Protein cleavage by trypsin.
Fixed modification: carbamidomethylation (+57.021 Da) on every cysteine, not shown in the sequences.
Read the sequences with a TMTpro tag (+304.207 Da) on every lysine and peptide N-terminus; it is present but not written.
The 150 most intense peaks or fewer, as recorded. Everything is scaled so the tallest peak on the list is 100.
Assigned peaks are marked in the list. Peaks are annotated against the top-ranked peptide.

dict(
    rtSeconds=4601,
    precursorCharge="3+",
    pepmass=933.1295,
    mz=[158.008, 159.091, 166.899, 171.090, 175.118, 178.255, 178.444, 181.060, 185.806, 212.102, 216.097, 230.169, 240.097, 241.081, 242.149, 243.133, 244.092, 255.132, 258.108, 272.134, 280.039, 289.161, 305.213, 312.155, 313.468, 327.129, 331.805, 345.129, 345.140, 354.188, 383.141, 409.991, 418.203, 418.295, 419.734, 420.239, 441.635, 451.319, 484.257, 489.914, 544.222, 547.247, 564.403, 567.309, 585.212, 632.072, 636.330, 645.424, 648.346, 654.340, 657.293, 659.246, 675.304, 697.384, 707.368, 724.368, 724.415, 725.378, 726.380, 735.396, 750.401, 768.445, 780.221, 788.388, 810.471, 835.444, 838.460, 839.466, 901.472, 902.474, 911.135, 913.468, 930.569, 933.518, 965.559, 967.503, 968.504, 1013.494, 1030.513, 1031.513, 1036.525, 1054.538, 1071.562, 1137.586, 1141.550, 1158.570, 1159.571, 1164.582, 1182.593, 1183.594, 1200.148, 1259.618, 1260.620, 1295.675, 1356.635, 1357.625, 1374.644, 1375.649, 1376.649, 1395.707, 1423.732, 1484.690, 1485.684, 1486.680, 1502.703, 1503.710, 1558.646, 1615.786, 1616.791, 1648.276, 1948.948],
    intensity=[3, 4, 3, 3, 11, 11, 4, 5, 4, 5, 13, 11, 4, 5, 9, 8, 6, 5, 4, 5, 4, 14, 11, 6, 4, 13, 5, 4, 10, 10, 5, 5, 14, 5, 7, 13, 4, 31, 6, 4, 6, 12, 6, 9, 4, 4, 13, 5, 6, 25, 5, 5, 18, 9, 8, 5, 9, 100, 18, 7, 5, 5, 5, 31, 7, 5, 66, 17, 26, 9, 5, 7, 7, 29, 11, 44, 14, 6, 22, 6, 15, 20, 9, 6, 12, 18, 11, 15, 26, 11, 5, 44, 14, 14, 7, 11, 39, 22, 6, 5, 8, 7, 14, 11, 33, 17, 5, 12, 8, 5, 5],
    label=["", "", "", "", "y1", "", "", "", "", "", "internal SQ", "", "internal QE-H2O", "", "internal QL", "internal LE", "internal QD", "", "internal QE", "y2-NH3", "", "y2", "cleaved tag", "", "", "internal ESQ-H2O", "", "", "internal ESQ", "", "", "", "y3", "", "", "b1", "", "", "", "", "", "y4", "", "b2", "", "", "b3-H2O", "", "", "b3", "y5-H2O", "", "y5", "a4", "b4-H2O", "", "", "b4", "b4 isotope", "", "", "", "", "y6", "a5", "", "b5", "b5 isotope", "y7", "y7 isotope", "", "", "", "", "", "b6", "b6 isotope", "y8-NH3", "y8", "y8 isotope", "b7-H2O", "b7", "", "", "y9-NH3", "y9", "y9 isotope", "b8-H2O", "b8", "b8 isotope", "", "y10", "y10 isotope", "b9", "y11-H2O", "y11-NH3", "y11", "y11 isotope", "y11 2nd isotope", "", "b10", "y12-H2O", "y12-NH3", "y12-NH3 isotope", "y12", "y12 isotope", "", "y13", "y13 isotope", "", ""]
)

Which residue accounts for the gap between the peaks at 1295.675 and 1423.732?
Here the gap is 128.057, a match for glutamine (Q) with its residue mass of 128.059.

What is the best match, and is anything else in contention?
DFSALESQLQDTQELLQEENR (very high)

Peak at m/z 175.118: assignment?
m/z 175.118 is assigned as y1, that is, the last residue (R), charge 1+.

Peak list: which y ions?
y1, y2, y3, y4, y5, y6, y7, y8, y9, y10, y11, y12 and y13.

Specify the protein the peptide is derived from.
Myosin-9 (MYH9, P35579), residues 1302 to 1322.